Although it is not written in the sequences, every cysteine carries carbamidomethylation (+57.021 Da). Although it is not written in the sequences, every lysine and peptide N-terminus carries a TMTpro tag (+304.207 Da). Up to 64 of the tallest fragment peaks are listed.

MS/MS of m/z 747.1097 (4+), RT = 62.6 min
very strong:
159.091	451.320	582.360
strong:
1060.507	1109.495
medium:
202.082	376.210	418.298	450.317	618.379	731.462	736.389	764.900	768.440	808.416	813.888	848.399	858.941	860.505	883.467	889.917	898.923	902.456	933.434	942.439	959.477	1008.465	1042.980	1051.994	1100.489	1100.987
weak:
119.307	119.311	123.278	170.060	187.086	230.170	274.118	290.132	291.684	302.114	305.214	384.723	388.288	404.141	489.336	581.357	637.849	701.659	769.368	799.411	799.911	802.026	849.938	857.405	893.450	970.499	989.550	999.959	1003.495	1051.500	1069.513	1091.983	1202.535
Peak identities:
451.320 → y1+
582.360 → y2+
291.684 → y2++
768.440 → y3+
384.723 → y3++
883.467 → y4+
970.499 → y5+
418.298 → b1+
489.336 → b2+
618.379 → b3+
731.462 → b4+
860.505 → b5+
989.550 → b6+
637.849 → b8++
813.888 → b11++
857.405 → b12++
1008.465 → b15++
1109.495 → b17++
1202.535 → b18++
376.210 → y3-NH3++
736.389 → b10-H3PO4++
764.900 → b11-H3PO4++
808.416 → b12-H3PO4++
848.399 → b12-H2O++
858.941 → b13-H3PO4++
898.923 → b13-H2O++
902.456 → b14-H3PO4++
942.439 → b14-H2O++
959.477 → b15-H3PO4++
999.959 → b15-NH3++
1042.980 → b16-H2O++
1060.507 → b17-H3PO4++
1100.489 → b17-H2O++
1100.987 → b17-NH3++
202.082 → int SN
274.118 → int DW-CO
302.114 → int DW
404.141 → int SNSD
159.091 → imm W
305.214 → intact tag
Top hit: IAELEEERS(ph)QGSTSNSDWMK
Conf.: 98%
Modified residues: phosphorylation on S9
Calculated monoisotopic mass: 2984.4084 Da
Mass error: +0.4 ppm
Intensity explained: 86%
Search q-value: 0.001
Observed mass: 2984.410 Da
Stretches of unproven order: E7-R8, S9-G11, T13-N15

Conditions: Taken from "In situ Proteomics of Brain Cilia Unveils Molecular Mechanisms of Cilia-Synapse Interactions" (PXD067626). The biological source of the sample is Mus musculus. Sample conditions: extract: streptavidin-enriched biotinylated proteins. The protein sample was treated with trypsin for digestion. Fragmentation by HCD.